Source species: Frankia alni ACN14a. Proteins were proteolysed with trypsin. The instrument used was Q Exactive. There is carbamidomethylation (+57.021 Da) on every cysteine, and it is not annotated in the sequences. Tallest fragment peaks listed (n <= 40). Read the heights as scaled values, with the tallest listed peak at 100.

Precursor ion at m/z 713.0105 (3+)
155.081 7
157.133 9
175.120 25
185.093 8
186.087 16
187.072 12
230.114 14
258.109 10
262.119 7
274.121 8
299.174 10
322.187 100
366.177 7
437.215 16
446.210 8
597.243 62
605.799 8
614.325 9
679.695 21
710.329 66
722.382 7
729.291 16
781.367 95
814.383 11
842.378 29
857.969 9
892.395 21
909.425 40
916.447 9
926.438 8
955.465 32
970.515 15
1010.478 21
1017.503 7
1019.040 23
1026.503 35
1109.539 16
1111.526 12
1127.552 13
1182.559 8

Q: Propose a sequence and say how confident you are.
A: GSFNADHILATTQAICDFR - almost certain, 99%

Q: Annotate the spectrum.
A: 175.120 y1; 322.187 y2; 437.215 y3; 597.243 y4; 710.329 y5; 781.367 y6; 909.425 y7; 1010.478 y8; 1111.526 y9; 1182.559 y10; 729.291 b7; 842.378 b8; 955.465 b9; 1026.503 b10; 1127.552 b11; 892.395 y7-NH3; 446.210 y7-H2O++; 274.121 b3-H2O; 1109.539 b11-H2O; 605.799 b12-H2O++; 814.383 a8; 186.087 int(NA); 187.072 int(AD); 230.114 int(TQ); 262.119 int(FN); 366.177 int(DHI)

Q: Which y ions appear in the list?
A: y1, y2, y3, y4, y5, y6, y7, y8, y9 and y10.